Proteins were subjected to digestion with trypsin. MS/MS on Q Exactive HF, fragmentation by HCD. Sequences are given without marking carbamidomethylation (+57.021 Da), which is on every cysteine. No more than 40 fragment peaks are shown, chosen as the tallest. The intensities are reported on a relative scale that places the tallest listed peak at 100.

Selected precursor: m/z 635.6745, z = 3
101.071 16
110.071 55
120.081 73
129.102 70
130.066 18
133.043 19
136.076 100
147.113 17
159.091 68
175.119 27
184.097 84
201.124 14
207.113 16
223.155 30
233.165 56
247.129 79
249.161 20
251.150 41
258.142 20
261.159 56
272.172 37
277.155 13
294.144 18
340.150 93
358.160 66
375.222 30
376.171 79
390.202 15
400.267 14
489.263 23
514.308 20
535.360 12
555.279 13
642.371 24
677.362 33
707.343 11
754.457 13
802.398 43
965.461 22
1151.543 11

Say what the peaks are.
136.08 is imm(Y), 159.09 is imm(W), 110.07 is imm(H), 802.40 is y6, 272.17 is y2, 175.12 is y1, 642.37 is y5, 965.46 is y7, 514.31 is y4, 133.04 is imm(C(cam)), 101.07 is imm(Q), 400.27 is y3, 754.46 is b6, 555.28 is y12+++, 707.34 is y10++, 1151.54 is y8

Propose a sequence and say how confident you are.
KLHIYVWYCQNKPR, probable, 90%